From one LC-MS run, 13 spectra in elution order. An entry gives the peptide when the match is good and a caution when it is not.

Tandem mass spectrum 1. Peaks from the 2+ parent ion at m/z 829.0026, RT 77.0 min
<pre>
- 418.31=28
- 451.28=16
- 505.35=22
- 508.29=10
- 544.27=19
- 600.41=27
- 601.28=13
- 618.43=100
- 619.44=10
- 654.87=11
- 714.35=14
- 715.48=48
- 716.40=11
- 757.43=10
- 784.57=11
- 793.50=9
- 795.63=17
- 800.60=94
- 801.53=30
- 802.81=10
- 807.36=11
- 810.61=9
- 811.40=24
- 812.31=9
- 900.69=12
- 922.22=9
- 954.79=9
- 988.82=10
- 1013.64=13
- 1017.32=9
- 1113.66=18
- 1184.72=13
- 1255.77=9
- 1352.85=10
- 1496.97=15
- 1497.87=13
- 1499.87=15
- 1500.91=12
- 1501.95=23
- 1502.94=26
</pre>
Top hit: [+304.2071]-PAAGSVILLENLR (0.90)
Molecular formula: C68[13C]7H130N18[15N]2O21 | Bond coverage: 4 of 12
Fragment annotation:
<pre>
- 418.31=28 <none>
- 451.28=16 <none>
- 505.35=22 <none>
- 508.29=10 <none>
- 544.27=19 <b3>
- 600.41=27 <none>
- 601.28=13 <none>
- 618.43=100 <none>
- 619.44=10 <none>
- 654.87=11 <none>
- 714.35=14 <none>
- 715.48=48 <none>
- 716.40=11 <none>
- 757.43=10 <y6>
- 784.57=11 <none>
- 793.50=9 <none>
- 795.63=17 <none>
- 800.60=94 <none>
- 801.53=30 <none>
- 802.81=10 <none>
- 807.36=11 <none>
- 810.61=9 <none>
- 811.40=24 <none>
- 812.31=9 <none>
- 900.69=12 <b7>
- 922.22=9 <none>
- 954.79=9 <none>
- 988.82=10 <none>
- 1013.64=13 <b8>
- 1017.32=9 <none>
- 1113.66=18 <y10>
- 1184.72=13 <y11>
- 1255.77=9 <y12 or b10>
- 1352.85=10 <b11-NH3>
- 1496.97=15 <none>
- 1497.87=13 <none>
- 1499.87=15 <none>
- 1500.91=12 <none>
- 1501.95=23 <none>
- 1502.94=26 <none>
</pre>

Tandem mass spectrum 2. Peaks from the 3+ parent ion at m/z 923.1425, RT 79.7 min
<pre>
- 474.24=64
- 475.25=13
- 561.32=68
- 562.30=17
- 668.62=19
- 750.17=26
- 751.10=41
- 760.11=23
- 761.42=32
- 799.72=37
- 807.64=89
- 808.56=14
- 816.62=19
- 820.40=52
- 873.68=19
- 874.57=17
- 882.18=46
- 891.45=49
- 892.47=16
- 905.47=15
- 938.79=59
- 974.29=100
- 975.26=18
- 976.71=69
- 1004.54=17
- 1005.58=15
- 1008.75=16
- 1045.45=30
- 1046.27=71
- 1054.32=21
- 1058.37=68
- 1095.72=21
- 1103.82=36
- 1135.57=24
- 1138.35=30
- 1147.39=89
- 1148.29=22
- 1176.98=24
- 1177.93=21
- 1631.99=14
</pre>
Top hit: [+304.2071]-LLQDSLGGNSQTIMIAC[+57.0215]VSPSDR picked at isotope +1 (0.90)
Molecular formula: C109[13C]7H197N31[15N]2O40S2 | Bond coverage: 8 of 22
Fragment annotation:
<pre>
- 474.24=64 <y4>
- 475.25=13 <y4 iso1>
- 561.32=68 <y5>
- 562.30=17 <y5 iso1>
- 668.62=19 <none>
- 750.17=26 <none>
- 751.10=41 <b12-H2O(2+)>
- 760.11=23 <b12(2+)>
- 761.42=32 <none>
- 799.72=37 <none>
- 807.64=89 <b13-H2O(2+)>
- 808.56=14 <none>
- 816.62=19 <b13(2+)>
- 820.40=52 <y7>
- 873.68=19 <none>
- 874.57=17 <none>
- 882.18=46 <b14(2+)>
- 891.45=49 <y8>
- 892.47=16 <y8 iso1>
- 905.47=15 <none>
- 938.79=59 <b15(2+)>
- 974.29=100 <b16(2+)>
- 975.26=18 <none>
- 976.71=69 <none>
- 1004.54=17 <y9>
- 1005.58=15 <none>
- 1008.75=16 <none>
- 1045.45=30 <none>
- 1046.27=71 <none>
- 1054.32=21 <b17(2+)>
- 1058.37=68 <none>
- 1095.72=21 <none>
- 1103.82=36 <b18(2+)>
- 1135.57=24 <y10>
- 1138.35=30 <b19-H2O(2+)>
- 1147.39=89 <b19(2+)>
- 1148.29=22 <none>
- 1176.98=24 <none>
- 1177.93=21 <none>
- 1631.99=14 <b13>
</pre>

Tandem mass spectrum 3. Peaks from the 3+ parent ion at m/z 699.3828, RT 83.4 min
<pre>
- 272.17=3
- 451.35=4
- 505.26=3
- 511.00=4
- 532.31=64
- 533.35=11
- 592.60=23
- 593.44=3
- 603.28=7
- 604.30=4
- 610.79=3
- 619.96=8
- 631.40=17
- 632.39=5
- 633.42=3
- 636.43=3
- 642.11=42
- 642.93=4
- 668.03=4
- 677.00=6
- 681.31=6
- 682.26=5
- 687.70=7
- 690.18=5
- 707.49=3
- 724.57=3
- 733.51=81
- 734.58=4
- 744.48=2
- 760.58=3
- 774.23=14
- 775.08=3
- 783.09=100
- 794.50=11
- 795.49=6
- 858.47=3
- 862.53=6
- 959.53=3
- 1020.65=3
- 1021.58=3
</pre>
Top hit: [+304.2071]-VDLTEFQTNLVPYPR (0.99)
Molecular formula: C90[13C]7H151N21[15N]2O28 | Bond coverage: 7 of 14
Fragment annotation:
<pre>
- 272.17=3 <y2>
- 451.35=4 <none>
- 505.26=3 <none>
- 511.00=4 <none>
- 532.31=64 <y4>
- 533.35=11 <y4 iso1>
- 592.60=23 <none>
- 593.44=3 <none>
- 603.28=7 <none>
- 604.30=4 <none>
- 610.79=3 <none>
- 619.96=8 <b8(2+)>
- 631.40=17 <y5>
- 632.39=5 <none>
- 633.42=3 <none>
- 636.43=3 <none>
- 642.11=42 <none>
- 642.93=4 <none>
- 668.03=4 <b9-H2O(2+)>
- 677.00=6 <b9(2+)>
- 681.31=6 <none>
- 682.26=5 <none>
- 687.70=7 <none>
- 690.18=5 <none>
- 707.49=3 <none>
- 724.57=3 <none>
- 733.51=81 <b4 or b10(2+)>
- 734.58=4 <none>
- 744.48=2 <y6>
- 760.58=3 <none>
- 774.23=14 <b11-H2O(2+)>
- 775.08=3 <none>
- 783.09=100 <b11(2+)>
- 794.50=11 <none>
- 795.49=6 <none>
- 858.47=3 <y7>
- 862.53=6 <b5>
- 959.53=3 <y8>
- 1020.65=3 <none>
- 1021.58=3 <none>
</pre>

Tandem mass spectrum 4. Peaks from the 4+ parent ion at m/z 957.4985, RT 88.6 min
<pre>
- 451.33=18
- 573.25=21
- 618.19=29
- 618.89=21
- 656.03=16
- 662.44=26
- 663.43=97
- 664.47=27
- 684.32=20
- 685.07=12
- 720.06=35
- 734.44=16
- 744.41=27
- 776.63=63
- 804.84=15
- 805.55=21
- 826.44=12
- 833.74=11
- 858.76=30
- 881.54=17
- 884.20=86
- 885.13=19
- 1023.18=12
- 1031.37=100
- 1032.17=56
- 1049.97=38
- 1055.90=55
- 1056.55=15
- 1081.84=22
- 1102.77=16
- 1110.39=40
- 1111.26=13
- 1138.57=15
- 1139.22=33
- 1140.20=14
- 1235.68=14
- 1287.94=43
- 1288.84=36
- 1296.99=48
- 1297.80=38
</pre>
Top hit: [+304.2071]-FGQAATMEGIGAIGGTPPAFNRAAPGAEFAPN[+0.9840]K[+304.2071] picked at isotope +1 (0.75)
Fragment annotation:
<pre>
- 451.33=18 <y1>
- 573.25=21 <none>
- 618.19=29 <none>
- 618.89=21 <none>
- 656.03=16 <b10(2+)>
- 662.44=26 <none>
- 663.43=97 <y3>
- 664.47=27 <y3 iso1>
- 684.32=20 <none>
- 685.07=12 <none>
- 720.06=35 <b12(2+)>
- 734.44=16 <y4>
- 744.41=27 <none>
- 776.63=63 <none>
- 804.84=15 <none>
- 805.55=21 <none>
- 826.44=12 <none>
- 833.74=11 <none>
- 858.76=30 <none>
- 881.54=17 <y5>
- 884.20=86 <b16(2+)>
- 885.13=19 <none>
- 1023.18=12 <none>
- 1031.37=100 <none>
- 1032.17=56 <none>
- 1049.97=38 <none>
- 1055.90=55 <none>
- 1056.55=15 <none>
- 1081.84=22 <none>
- 1102.77=16 <none>
- 1110.39=40 <none>
- 1111.26=13 <none>
- 1138.57=15 <y8>
- 1139.22=33 <none>
- 1140.20=14 <none>
- 1235.68=14 <y9>
- 1287.94=43 <none>
- 1288.84=36 <none>
- 1296.99=48 <none>
- 1297.80=38 <none>
</pre>

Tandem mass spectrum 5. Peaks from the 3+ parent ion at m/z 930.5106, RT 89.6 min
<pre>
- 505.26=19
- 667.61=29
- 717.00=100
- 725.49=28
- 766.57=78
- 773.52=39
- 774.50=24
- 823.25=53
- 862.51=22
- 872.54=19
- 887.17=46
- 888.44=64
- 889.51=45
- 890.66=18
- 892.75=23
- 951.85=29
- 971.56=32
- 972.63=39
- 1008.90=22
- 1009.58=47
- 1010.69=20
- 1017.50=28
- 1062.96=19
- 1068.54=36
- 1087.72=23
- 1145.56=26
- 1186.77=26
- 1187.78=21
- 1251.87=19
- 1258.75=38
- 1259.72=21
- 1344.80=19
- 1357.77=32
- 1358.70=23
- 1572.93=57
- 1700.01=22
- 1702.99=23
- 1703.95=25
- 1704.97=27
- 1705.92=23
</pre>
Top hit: [+304.2071]-SVYAHFPINVVIQEN[+0.9840]GSLVEIR (0.90)
Molecular formula: C121[13C]7H202N30[15N]2O37 | Bond coverage: 12 of 21
Fragment annotation:
<pre>
- 505.26=19 <b6(2+)>
- 667.61=29 <b9(2+)>
- 717.00=100 <b10(2+)>
- 725.49=28 <b4>
- 766.57=78 <b11(2+)>
- 773.52=39 <y7>
- 774.50=24 <y7 iso1>
- 823.25=53 <b12(2+)>
- 862.51=22 <b5>
- 872.54=19 <none>
- 887.17=46 <b13(2+)>
- 888.44=64 <y8>
- 889.51=45 <y8 iso1>
- 890.66=18 <none>
- 892.75=23 <none>
- 951.85=29 <b14(2+)>
- 971.56=32 <none>
- 972.63=39 <none>
- 1008.90=22 <b15(2+)>
- 1009.58=47 <b6>
- 1010.69=20 <b6 iso1>
- 1017.50=28 <y9>
- 1062.96=19 <none>
- 1068.54=36 <y19(2+)>
- 1087.72=23 <none>
- 1145.56=26 <y10>
- 1186.77=26 <none>
- 1187.78=21 <none>
- 1251.87=19 <b20(2+)>
- 1258.75=38 <y11>
- 1259.72=21 <y11 iso1>
- 1344.80=19 <none>
- 1357.77=32 <y12>
- 1358.70=23 <y12 iso1>
- 1572.93=57 <none>
- 1700.01=22 <none>
- 1702.99=23 <none>
- 1703.95=25 <none>
- 1704.97=27 <none>
- 1705.92=23 <none>
</pre>

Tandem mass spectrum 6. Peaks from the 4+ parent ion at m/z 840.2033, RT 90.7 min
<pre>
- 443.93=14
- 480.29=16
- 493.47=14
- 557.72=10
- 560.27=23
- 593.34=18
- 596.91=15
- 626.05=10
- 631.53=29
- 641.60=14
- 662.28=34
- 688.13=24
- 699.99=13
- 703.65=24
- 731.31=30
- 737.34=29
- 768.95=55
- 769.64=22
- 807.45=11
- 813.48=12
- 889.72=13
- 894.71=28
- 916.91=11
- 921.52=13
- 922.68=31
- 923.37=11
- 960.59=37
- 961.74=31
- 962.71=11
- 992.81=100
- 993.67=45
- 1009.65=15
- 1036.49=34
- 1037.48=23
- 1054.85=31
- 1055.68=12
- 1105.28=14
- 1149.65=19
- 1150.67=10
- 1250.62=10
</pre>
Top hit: [+304.2071]-LQLNIVEMK[+304.2071]DEN[+0.9840]ATLDGGDVLFTGR (0.70); [+304.2071]-LQLN[+0.9840]IVEMK[+304.2071]DENATLDGGDVLFTGR (0.10)
Localization is not certain.
Fragment annotation (top candidate):
<pre>
- 443.93=14 <none>
- 480.29=16 <y4>
- 493.47=14 <none>
- 557.72=10 <none>
- 560.27=23 <none>
- 593.34=18 <y5>
- 596.91=15 <none>
- 626.05=10 <y12(2+)>
- 631.53=29 <a3>
- 641.60=14 <none>
- 662.28=34 <none>
- 688.13=24 <none>
- 699.99=13 <none>
- 703.65=24 <none>
- 731.31=30 <none>
- 737.34=29 <none>
- 768.95=55 <none>
- 769.64=22 <none>
- 807.45=11 <y7>
- 813.48=12 <none>
- 889.72=13 <none>
- 894.71=28 <none>
- 916.91=11 <none>
- 921.52=13 <y9>
- 922.68=31 <none>
- 923.37=11 <none>
- 960.59=37 <none>
- 961.74=31 <none>
- 962.71=11 <none>
- 992.81=100 <none>
- 993.67=45 <none>
- 1009.65=15 <none>
- 1036.49=34 <y10>
- 1037.48=23 <y10 iso1>
- 1054.85=31 <b13(2+)>
- 1055.68=12 <none>
- 1105.28=14 <b14(2+)>
- 1149.65=19 <y11>
- 1150.67=10 <y11 iso1>
- 1250.62=10 <y12>
</pre>

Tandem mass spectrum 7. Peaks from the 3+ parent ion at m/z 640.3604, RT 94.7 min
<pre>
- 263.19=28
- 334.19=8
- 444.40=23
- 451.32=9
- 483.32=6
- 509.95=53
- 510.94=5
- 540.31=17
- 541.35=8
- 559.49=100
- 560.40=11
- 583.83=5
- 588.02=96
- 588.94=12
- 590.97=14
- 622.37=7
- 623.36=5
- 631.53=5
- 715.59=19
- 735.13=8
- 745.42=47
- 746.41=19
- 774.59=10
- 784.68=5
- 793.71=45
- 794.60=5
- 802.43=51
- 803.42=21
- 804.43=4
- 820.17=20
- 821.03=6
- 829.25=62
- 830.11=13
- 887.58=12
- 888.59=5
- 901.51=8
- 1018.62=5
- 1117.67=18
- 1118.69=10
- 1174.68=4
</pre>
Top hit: [+304.2071]-ATTPVIMVGPGTGVAPF (0.99)
Molecular formula: C82[13C]7H144N18[15N]2O24S | Bond coverage: 8 of 16
Fragment annotation:
<pre>
- 263.19=28 <y2>
- 334.19=8 <y3>
- 444.40=23 <b6(2+)>
- 451.32=9 <none>
- 483.32=6 <none>
- 509.95=53 <b7(2+)>
- 510.94=5 <none>
- 540.31=17 <none>
- 541.35=8 <none>
- 559.49=100 <b8(2+)>
- 560.40=11 <none>
- 583.83=5 <none>
- 588.02=96 <b9(2+)>
- 588.94=12 <none>
- 590.97=14 <none>
- 622.37=7 <none>
- 623.36=5 <none>
- 631.53=5 <none>
- 715.59=19 <b12(2+)>
- 735.13=8 <b13-H2O(2+)>
- 745.42=47 <y8>
- 746.41=19 <y8 iso1>
- 774.59=10 <b5>
- 784.68=5 <b14-H2O(2+)>
- 793.71=45 <b14(2+)>
- 794.60=5 <none>
- 802.43=51 <y9>
- 803.42=21 <y9 iso1>
- 804.43=4 <none>
- 820.17=20 <b15-H2O(2+)>
- 821.03=6 <none>
- 829.25=62 <b15(2+)>
- 830.11=13 <none>
- 887.58=12 <b6>
- 888.59=5 <b6 iso1>
- 901.51=8 <y10>
- 1018.62=5 <b7>
- 1117.67=18 <b8>
- 1118.69=10 <b8 iso1>
- 1174.68=4 <b9>
</pre>

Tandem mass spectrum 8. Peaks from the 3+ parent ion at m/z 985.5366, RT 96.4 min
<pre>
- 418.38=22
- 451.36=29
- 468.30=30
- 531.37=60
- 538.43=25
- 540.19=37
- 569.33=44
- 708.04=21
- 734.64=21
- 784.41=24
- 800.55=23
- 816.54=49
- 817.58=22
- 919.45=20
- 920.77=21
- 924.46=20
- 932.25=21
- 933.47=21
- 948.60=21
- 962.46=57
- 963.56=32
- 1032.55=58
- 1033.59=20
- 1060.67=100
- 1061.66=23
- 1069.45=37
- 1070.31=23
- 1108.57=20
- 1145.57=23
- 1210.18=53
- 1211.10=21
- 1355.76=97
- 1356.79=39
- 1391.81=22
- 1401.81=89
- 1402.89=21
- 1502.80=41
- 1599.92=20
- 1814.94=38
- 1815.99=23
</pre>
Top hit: [+304.2071]-IIPSTPFPQEGQPLILTC[+47.9847]ESK[+304.2071] (0.85)
Molecular formula: C120[13C]14H218N26[15N]4O41S | Bond coverage: 12 of 20
Fragment annotation:
<pre>
- 418.38=22 <b1>
- 451.36=29 <y1>
- 468.30=30 <none>
- 531.37=60 <b2>
- 538.43=25 <y2>
- 540.19=37 <none>
- 569.33=44 <none>
- 708.04=21 <b10(2+)>
- 734.64=21 <none>
- 784.41=24 <none>
- 800.55=23 <b12(2+)>
- 816.54=49 <b5>
- 817.58=22 <b5 iso1>
- 919.45=20 <y5>
- 920.77=21 <none>
- 924.46=20 <none>
- 932.25=21 <none>
- 933.47=21 <none>
- 948.60=21 <none>
- 962.46=57 <b15(2+)>
- 963.56=32 <none>
- 1032.55=58 <y6>
- 1033.59=20 <y6 iso1>
- 1060.67=100 <b7>
- 1061.66=23 <b7 iso1>
- 1069.45=37 <b17(2+)>
- 1070.31=23 <none>
- 1108.57=20 <none>
- 1145.57=23 <y7>
- 1210.18=53 <none>
- 1211.10=21 <none>
- 1355.76=97 <y9>
- 1356.79=39 <y9 iso1>
- 1391.81=22 <none>
- 1401.81=89 <none>
- 1402.89=21 <none>
- 1502.80=41 <none>
- 1599.92=20 <b12>
- 1814.94=38 <none>
- 1815.99=23 <none>
</pre>

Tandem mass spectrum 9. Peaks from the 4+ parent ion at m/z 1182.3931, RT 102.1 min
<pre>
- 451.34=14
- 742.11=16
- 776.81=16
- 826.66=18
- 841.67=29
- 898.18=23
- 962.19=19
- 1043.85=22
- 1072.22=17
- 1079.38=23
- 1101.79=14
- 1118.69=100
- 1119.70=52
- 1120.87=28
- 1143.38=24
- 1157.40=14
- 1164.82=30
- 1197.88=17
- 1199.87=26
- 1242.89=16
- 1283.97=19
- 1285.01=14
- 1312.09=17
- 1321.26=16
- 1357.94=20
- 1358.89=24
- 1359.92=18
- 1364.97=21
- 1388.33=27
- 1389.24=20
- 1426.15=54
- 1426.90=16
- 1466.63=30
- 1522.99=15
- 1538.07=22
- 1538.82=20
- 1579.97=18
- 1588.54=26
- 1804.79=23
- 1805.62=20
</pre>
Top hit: [+304.2071]-VHEEEIAELQAQIQYAQISVEM[+15.9949]DVTK[+304.2071]PDLSAALK[+304.2071] picked at isotope +1 (0.85)
Molecular formula: C190[13C]21H345N45[15N]6O67S | Bond coverage: 13 of 33
Fragment annotation:
<pre>
- 451.34=14 <y1>
- 742.11=16 <b10(2+)>
- 776.81=16 <none>
- 826.66=18 <y10(2+)>
- 841.67=29 <b12(2+)>
- 898.18=23 <b13(2+)>
- 962.19=19 <b14(2+)>
- 1043.85=22 <b15(2+)>
- 1072.22=17 <none>
- 1079.38=23 <b16(2+)>
- 1101.79=14 <y8-NH3>
- 1118.69=100 <y8>
- 1119.70=52 <y8 iso1>
- 1120.87=28 <none>
- 1143.38=24 <b17(2+)>
- 1157.40=14 <none>
- 1164.82=30 <y16(2+)>
- 1197.88=17 <none>
- 1199.87=26 <b18(2+)>
- 1242.89=16 <none>
- 1283.97=19 <b20-H2O(2+)>
- 1285.01=14 <none>
- 1312.09=17 <none>
- 1321.26=16 <none>
- 1357.94=20 <none>
- 1358.89=24 <none>
- 1359.92=18 <none>
- 1364.97=21 <none>
- 1388.33=27 <b32(3+)>
- 1389.24=20 <none>
- 1426.15=54 <b33(3+)>
- 1426.90=16 <none>
- 1466.63=30 <y21(2+)>
- 1522.99=15 <y22(2+)>
- 1538.07=22 <b24(2+)>
- 1538.82=20 <none>
- 1579.97=18 <none>
- 1588.54=26 <b25(2+)>
- 1804.79=23 <b26(2+)>
- 1805.62=20 <none>
</pre>

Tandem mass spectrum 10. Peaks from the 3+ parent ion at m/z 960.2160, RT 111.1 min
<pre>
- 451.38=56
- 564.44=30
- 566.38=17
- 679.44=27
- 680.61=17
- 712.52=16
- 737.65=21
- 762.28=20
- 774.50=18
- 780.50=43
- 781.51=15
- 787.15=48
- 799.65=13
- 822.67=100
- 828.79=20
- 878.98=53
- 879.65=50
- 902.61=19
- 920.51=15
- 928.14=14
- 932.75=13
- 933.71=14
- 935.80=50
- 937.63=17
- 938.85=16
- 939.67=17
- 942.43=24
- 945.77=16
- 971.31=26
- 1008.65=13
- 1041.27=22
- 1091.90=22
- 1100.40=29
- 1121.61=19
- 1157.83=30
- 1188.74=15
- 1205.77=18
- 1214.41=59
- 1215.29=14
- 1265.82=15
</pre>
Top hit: [+304.2071]-LPIVN[+0.9840]DC[+57.0215]DELVAIIARTDLK[+304.2071] picked at isotope +1 (0.50)
Fragment annotation:
<pre>
- 451.38=56 <y1>
- 564.44=30 <y2>
- 566.38=17 <none>
- 679.44=27 <y3>
- 680.61=17 <none>
- 712.52=16 <none>
- 737.65=21 <none>
- 762.28=20 <none>
- 774.50=18 <none>
- 780.50=43 <y4>
- 781.51=15 <y4 iso1>
- 787.15=48 <b11(2+)>
- 799.65=13 <none>
- 822.67=100 <b12(2+)>
- 828.79=20 <none>
- 878.98=53 <none>
- 879.65=50 <b13(2+)>
- 902.61=19 <none>
- 920.51=15 <none>
- 928.14=14 <none>
- 932.75=13 <none>
- 933.71=14 <none>
- 935.80=50 <b14(2+)>
- 937.63=17 <none>
- 938.85=16 <none>
- 939.67=17 <b6-H2O>
- 942.43=24 <none>
- 945.77=16 <none>
- 971.31=26 <none>
- 1008.65=13 <none>
- 1041.27=22 <none>
- 1091.90=22 <none>
- 1100.40=29 <b17(2+)>
- 1121.61=19 <none>
- 1157.83=30 <b18(2+)>
- 1188.74=15 <none>
- 1205.77=18 <none>
- 1214.41=59 <b19(2+)>
- 1215.29=14 <none>
- 1265.82=15 <none>
</pre>

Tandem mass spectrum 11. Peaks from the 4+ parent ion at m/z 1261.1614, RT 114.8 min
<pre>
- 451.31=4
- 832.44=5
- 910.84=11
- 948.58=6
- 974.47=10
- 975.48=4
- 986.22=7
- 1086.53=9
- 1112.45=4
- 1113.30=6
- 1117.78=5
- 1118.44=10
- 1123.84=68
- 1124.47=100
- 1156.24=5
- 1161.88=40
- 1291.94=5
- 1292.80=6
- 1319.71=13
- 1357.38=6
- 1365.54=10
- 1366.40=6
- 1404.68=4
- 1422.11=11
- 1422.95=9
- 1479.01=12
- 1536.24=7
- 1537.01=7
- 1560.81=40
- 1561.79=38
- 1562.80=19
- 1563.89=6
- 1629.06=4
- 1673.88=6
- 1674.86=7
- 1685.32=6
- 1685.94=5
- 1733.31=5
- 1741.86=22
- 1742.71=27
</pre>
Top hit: [+304.2071]-SYPGSQLDILIDQGK[+304.2071]DDQFLLDGQLLPDNFIAAC[+47.9847]TEK[+304.2071] (0.35)
Fragment annotation:
<pre>
- 451.31=4 <y1>
- 832.44=5 <y4>
- 910.84=11 <none>
- 948.58=6 <none>
- 974.47=10 <y6>
- 975.48=4 <y6 iso1>
- 986.22=7 <none>
- 1086.53=9 <none>
- 1112.45=4 <none>
- 1113.30=6 <none>
- 1117.78=5 <none>
- 1118.44=10 <none>
- 1123.84=68 <none>
- 1124.47=100 <none>
- 1156.24=5 <none>
- 1161.88=40 <none>
- 1291.94=5 <b18(2+)>
- 1292.80=6 <none>
- 1319.71=13 <none>
- 1357.38=6 <none>
- 1365.54=10 <b19(2+)>
- 1366.40=6 <none>
- 1404.68=4 <none>
- 1422.11=11 <b20(2+)>
- 1422.95=9 <none>
- 1479.01=12 <none>
- 1536.24=7 <b22(2+)>
- 1537.01=7 <none>
- 1560.81=40 <y11>
- 1561.79=38 <y11 iso1>
- 1562.80=19 <none>
- 1563.89=6 <none>
- 1629.06=4 <none>
- 1673.88=6 <y12>
- 1674.86=7 <y12 iso1>
- 1685.32=6 <b25(2+)>
- 1685.94=5 <none>
- 1733.31=5 <none>
- 1741.86=22 <b26(2+)>
- 1742.71=27 <none>
</pre>

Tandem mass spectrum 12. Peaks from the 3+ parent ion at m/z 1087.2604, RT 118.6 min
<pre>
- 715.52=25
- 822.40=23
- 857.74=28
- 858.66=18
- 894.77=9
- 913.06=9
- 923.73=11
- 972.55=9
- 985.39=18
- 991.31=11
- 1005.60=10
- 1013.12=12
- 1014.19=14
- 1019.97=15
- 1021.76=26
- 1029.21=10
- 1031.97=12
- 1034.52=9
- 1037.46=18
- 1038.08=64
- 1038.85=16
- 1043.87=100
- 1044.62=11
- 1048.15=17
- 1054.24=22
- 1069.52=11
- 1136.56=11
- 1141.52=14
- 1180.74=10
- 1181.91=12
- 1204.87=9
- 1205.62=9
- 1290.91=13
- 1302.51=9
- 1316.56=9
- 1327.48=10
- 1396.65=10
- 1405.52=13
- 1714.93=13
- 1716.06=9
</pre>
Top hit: [+304.2071]-SENVQDLLLLDVAPLSLGLETAGGVM[+15.9949]TAL (0.60)
Fragment annotation:
<pre>
- 715.52=25 <none>
- 822.40=23 <none>
- 857.74=28 <none>
- 858.66=18 <none>
- 894.77=9 <none>
- 913.06=9 <none>
- 923.73=11 <none>
- 972.55=9 <none>
- 985.39=18 <none>
- 991.31=11 <none>
- 1005.60=10 <none>
- 1013.12=12 <none>
- 1014.19=14 <none>
- 1019.97=15 <none>
- 1021.76=26 <none>
- 1029.21=10 <none>
- 1031.97=12 <none>
- 1034.52=9 <none>
- 1037.46=18 <none>
- 1038.08=64 <none>
- 1038.85=16 <none>
- 1043.87=100 <b28(3+)>
- 1044.62=11 <none>
- 1048.15=17 <none>
- 1054.24=22 <b17-H2O(2+)>
- 1069.52=11 <none>
- 1136.56=11 <none>
- 1141.52=14 <none>
- 1180.74=10 <none>
- 1181.91=12 <none>
- 1204.87=9 <none>
- 1205.62=9 <none>
- 1290.91=13 <none>
- 1302.51=9 <none>
- 1316.56=9 <b9>
- 1327.48=10 <b23(2+)>
- 1396.65=10 <none>
- 1405.52=13 <b25(2+)>
- 1714.93=13 <b13>
- 1716.06=9 <none>
</pre>

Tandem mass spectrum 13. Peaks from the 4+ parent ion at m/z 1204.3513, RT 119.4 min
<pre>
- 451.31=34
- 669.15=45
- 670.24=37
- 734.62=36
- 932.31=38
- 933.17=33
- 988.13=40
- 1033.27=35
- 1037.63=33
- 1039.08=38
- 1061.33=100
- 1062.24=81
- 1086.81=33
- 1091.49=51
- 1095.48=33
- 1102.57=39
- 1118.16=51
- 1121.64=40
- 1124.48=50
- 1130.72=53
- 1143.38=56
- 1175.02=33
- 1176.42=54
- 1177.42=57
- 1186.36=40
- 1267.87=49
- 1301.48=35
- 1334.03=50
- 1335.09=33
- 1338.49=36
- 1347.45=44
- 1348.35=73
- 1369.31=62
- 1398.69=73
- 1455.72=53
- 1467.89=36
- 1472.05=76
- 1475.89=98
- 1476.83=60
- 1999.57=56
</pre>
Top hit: [+304.2071]-DLYQVSNTELYEIFTC[+57.0215]LGELGAIAQVHAEN[+0.9840]GDIIAQEQTR (0.85)
Molecular formula: C204[13C]7H330N52[15N]2O72S | Bond coverage: 7 of 39
Fragment annotation:
<pre>
- 451.31=34 <none>
- 669.15=45 <none>
- 670.24=37 <none>
- 734.62=36 <none>
- 932.31=38 <none>
- 933.17=33 <none>
- 988.13=40 <none>
- 1033.27=35 <y19(2+)>
- 1037.63=33 <none>
- 1039.08=38 <none>
- 1061.33=100 <y20(2+) or b15(2+)>
- 1062.24=81 <none>
- 1086.81=33 <none>
- 1091.49=51 <none>
- 1095.48=33 <none>
- 1102.57=39 <none>
- 1118.16=51 <y21(2+)>
- 1121.64=40 <none>
- 1124.48=50 <b7>
- 1130.72=53 <y10>
- 1143.38=56 <none>
- 1175.02=33 <none>
- 1176.42=54 <none>
- 1177.42=57 <none>
- 1186.36=40 <none>
- 1267.87=49 <y24(2+)>
- 1301.48=35 <none>
- 1334.03=50 <none>
- 1335.09=33 <none>
- 1338.49=36 <none>
- 1347.45=44 <b20(2+)>
- 1348.35=73 <none>
- 1369.31=62 <none>
- 1398.69=73 <none>
- 1455.72=53 <none>
- 1467.89=36 <b23(2+) or b10>
- 1472.05=76 <y27(2+)>
- 1475.89=98 <none>
- 1476.83=60 <none>
- 1999.57=56 <none>
</pre>

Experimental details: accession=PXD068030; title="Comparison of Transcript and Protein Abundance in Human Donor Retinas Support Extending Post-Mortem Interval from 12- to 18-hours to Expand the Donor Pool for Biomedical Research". Organism(s): Homo sapiens. Conditions of this sample: material: retina (macular punch inferior to fovea); mixed in multiplex: post-mortem interval 12 h and 18 h, 7 donors; fraction: high pH fraction 29% acetonitrile. Digestion of the proteins employed trypsin. Instrument: Orbitrap Eclipse, CID. Fragment masses are of low resolution, good to about 0.5 m/z.